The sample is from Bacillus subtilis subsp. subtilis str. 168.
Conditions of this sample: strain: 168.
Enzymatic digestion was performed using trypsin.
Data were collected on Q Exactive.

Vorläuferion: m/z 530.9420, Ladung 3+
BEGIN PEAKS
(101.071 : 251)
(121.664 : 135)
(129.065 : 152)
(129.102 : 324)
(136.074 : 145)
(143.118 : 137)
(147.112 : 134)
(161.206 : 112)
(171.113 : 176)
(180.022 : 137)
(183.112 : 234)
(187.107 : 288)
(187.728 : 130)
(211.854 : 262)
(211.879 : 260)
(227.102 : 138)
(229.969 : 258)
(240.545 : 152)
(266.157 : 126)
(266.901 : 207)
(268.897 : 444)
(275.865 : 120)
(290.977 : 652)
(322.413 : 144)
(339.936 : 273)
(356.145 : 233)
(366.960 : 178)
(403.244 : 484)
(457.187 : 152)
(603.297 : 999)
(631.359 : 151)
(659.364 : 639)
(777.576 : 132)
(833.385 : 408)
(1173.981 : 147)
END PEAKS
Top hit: RFVQQVTEPEETK
ID confidence: secure
Modified residues: none
Chemical formula: C69H111N19O24
Calculated monoisotopic mass: 1589.8049 Da
Precursor error: -0.5 ppm
Bonds covered: 6 of 12
Taxon: Bacillus subtilis
Precursor neutral mass: 1589.804 Da
Stretches of unproven order: R1-V3, T7-E8, P9-T12
Labelled peaks:
imm(Q)	101.071
y1-H2O	129.102
y1	147.112
b4++	266.157
internal EPE	356.145
b3	403.244
y5	603.297
b5	659.364
y7	833.385